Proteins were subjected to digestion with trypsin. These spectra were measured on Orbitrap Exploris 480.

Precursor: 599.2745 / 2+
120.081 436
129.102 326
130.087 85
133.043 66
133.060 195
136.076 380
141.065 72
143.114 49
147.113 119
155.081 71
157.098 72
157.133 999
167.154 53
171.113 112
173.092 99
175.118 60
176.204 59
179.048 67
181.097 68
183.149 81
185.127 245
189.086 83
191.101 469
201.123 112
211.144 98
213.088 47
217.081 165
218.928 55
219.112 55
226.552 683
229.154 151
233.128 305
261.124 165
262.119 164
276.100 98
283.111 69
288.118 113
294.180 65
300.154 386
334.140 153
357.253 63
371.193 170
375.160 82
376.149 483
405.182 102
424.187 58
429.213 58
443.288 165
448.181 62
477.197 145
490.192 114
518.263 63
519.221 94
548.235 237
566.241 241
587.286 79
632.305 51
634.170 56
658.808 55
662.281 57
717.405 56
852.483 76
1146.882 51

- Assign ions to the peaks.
  120.081 = immonium F, 136.076 = immonium Y, 157.133 = a2+, 173.092 = y2-H2O+, 185.127 = b2+, 189.086 = internal DT-CO, 191.101 = y2+, 217.081 = internal DT, 219.112 = internal AF, 233.128 = internal PY-CO, 261.124 = internal PY, 262.119 = internal FN, 288.118 = y3-H2O+, 300.154 = b3+, 334.140 = internal DAF, 371.193 = b4+, 376.149 = internal PYD, 448.181 = internal DAFN, 477.197 = internal PYDT, 490.192 = internal NPYD, 518.263 = b5+, 548.235 = y5-H2O+, 566.241 = y5+, 632.305 = b6+, 662.281 = y6-H2O+

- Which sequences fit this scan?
  AIDAFNPYDTA
Posterior probability: 99%

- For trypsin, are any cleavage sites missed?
  None were missed.